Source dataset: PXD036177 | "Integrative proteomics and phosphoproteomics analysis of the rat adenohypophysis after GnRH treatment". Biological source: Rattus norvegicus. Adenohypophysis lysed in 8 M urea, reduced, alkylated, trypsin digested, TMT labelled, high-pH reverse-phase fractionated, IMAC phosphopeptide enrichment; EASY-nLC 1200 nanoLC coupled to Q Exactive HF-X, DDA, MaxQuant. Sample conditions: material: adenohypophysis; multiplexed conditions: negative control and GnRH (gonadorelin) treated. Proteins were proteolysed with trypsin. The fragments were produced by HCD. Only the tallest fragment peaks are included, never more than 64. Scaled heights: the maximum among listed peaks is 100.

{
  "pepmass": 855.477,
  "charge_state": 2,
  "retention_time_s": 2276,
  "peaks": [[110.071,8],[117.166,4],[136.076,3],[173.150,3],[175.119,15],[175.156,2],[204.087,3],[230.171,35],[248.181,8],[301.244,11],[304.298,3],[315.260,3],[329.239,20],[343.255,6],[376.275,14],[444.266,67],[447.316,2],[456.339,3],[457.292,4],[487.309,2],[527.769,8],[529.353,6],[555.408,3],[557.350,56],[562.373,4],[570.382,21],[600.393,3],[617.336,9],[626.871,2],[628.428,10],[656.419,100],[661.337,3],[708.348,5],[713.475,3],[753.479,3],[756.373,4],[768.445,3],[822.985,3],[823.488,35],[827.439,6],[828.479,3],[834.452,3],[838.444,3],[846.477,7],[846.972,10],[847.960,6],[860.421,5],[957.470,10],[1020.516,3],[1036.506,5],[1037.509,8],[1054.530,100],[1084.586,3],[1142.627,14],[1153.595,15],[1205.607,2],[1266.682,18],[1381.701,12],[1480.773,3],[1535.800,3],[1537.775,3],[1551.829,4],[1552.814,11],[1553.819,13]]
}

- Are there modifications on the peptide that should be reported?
  Yes, the peptide is modified: a TMT 6/10/11-plex tag on the N-terminus.

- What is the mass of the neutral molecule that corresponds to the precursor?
  1708.939 Da, found by subtracting 1.00728 from the m/z and multiplying the difference by 2.

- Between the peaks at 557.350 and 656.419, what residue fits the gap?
  Here the gap is 99.069, a match for valine (V) with its residue mass of 99.068.

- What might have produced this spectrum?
  [+229.1629]-VDIVPPGGENAGSLR, 0.99

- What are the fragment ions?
  y1 175.119
y6 617.336
y9 860.421
y10 957.470
y11 1054.530
y11++ 527.769
y12 1153.595
y13 1266.682
y14 1381.701
b1 329.239
b2 444.266
b3 557.350
b4 656.419
y11-NH3 1037.509
a1 301.244
a3 529.353
a4 628.428
intact tag 230.171

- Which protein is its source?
  G protein-regulated inducer of neurite outgrowth 1 (Gprin1, A0A8I6AJM0), residues 172 to 186.

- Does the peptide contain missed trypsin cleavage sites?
  None were missed.

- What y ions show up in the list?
  y1, y6, y9, y10, y11, y12, y13 and y14.

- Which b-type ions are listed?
  b1, b2, b3 and b4.